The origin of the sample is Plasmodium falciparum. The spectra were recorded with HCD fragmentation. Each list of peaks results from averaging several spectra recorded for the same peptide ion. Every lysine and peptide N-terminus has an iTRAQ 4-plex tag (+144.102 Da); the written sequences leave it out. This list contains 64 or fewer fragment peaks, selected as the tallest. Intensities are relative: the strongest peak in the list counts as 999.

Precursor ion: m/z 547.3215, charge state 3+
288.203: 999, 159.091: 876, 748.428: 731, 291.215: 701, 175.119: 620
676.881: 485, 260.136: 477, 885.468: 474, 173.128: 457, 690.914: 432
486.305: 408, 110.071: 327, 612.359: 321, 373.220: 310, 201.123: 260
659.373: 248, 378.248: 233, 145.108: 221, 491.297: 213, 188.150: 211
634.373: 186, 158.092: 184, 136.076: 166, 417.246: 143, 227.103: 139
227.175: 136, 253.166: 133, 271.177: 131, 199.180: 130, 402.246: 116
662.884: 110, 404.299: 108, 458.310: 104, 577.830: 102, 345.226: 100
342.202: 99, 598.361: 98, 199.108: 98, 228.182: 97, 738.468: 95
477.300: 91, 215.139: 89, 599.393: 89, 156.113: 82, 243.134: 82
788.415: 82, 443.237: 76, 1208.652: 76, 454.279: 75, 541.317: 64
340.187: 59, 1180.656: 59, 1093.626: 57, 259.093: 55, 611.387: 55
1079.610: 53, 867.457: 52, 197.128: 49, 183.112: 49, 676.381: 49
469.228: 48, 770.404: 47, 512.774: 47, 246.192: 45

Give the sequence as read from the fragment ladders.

Precursor: m/z 547.3215; charge: 3+; neutral mass: 1638.943 Da.

From a start of water plus a proton (19.018), the y ions read from the C-terminal end:
y1 175.119: +156.101 = R
y2 288.203: +113.084 = L/I
y3 417.246: +129.043 = E
y5 659.373: +242.127 = a gap that fits E + L/I (order open)
y6 788.415: +129.042 = E
y7 885.468: +97.053 = P
Step from the final y ion to the whole peptide (MH+): 754.48 = residues left unassigned

The b series goes from the N-terminus, and its starting value is a proton (1.007):
b1 260.136: +259.129 = D with the terminal +144.10
b2 373.220: +113.084 = L/I
b3 486.305: +113.085 = L/I
b4 599.393: +113.088 = L/I

Given the precursor mass, the b ion at 599.393 and the y ion at 885.468 break bonds that are 156.10 apart: R

Partial sequence: DLLLRPE[242.127 Da]ELR. L = Leu or Ile.

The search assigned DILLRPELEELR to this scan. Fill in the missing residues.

LE accounts for the 242.127 gap (calc. 242.127).
Whole peptide: calculated 1638.943 Da, measured 1638.943.

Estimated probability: 99%
Fragment annotation:
- 175.119: y(1)
- 288.203: y(2)
- 417.246: y(3)
- 659.373: y(5)
- 788.415: y(6)
- 885.468: y(7)
- 443.237: y(7)++
- 577.830: y(9)++
- 634.373: y(10)++
- 690.914: y(11)++
- 260.136: b(1)
- 373.220: b(2)
- 486.305: b(3)
- 599.393: b(4)
- 378.248: b(5)++
- 491.297: b(7)++
- 612.359: b(9)++
- 676.881: b(10)++
- 158.092: y(1)-NH3
- 271.177: y(2)-NH3
- 770.404: y(6)-H2O
- 867.457: y(7)-H2O
- 512.774: y(8)-NH3++
- 738.468: b(5)-NH3
- 345.226: a(2)
- 458.310: a(3)
- 541.317: parent-H2O+++
- 199.108: internal-PE-CO
- 199.180: internal-IL-CO
- 215.139: internal-EL-CO
- 227.103: internal-PE
- 227.175: internal-IL
- 243.134: internal-EL
- 259.093: internal-EE
- 340.187: internal-PEL
- 469.228: internal-PELE
- 145.108: intact tag